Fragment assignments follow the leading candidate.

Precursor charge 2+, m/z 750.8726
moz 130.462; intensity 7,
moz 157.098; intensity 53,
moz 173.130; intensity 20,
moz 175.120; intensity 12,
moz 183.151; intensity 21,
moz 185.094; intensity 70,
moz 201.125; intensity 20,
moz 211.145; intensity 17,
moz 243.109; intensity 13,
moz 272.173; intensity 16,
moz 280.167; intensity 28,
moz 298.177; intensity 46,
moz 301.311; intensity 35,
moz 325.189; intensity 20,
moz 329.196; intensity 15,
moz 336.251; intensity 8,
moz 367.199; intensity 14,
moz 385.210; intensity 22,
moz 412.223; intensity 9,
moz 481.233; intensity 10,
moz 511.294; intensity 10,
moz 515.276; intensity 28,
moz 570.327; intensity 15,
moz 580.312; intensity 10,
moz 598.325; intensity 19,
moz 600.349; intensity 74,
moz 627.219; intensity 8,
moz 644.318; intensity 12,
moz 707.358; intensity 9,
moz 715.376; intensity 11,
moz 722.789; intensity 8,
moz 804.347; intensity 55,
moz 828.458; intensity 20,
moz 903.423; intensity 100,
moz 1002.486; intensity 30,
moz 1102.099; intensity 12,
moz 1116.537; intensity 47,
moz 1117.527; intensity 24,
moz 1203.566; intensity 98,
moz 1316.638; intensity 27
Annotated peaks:
y1 175.120
y2 272.173
y3 329.196
y4 515.276
y5 644.318
y6 804.347
y7 903.423
y8 1002.486
y9 1116.537
y10 1203.566
y11 1316.638
y12++ 707.358
b2 185.094
b3 298.177
b4 385.210
b6 598.325
b3-H2O 280.167
b4-H2O 367.199
b6-H2O 580.312
a2 157.098
a6 570.327
int LS-CO 173.130
int PL-CO 183.151
int LS 201.125
int PL 211.145
int PLSN 412.223
int PLSNV 511.294
Possible sequences:
  SPLSNVVC[Carbamidomethyl]EWGPR (99%)
Mods: carbamidomethylation on C8; Monoisotopic mass: 1499.7191 Da; Explained intensity: 77%; Cleavages seen: 12 of 12; From protein: Interleukin-6 receptor subunit alpha (IL6R, P08887); Position in protein: 125-137; Protein's organism: Homo sapiens; Measured neutral mass: 1499.731 Da; Order not shown by the fragments: none

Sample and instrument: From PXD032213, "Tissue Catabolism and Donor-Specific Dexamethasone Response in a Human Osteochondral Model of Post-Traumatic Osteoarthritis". Material from Homo sapiens was analysed. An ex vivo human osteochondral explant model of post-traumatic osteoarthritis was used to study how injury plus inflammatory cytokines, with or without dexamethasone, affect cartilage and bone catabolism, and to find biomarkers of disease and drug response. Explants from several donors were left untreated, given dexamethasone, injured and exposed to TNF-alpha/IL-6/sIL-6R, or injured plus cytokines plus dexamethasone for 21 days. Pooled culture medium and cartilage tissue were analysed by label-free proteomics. Conditions of this sample: material: explant culture medium; clinical group: normal (Collins grade 0-1); treatment: mechanical injury + TNF-alpha/IL-6/sIL-6R; dose: 60% strain impact; 25 ng/mL TNF-alpha + 50 ng/mL IL-6 + 250 ng/mL sIL-6R; time: pooled medium days 3-21; medium: low-glucose phenol red-free DMEM. Enzyme: trypsin. Spectra were recorded on Q Exactive HF-X using HCD fragmentation.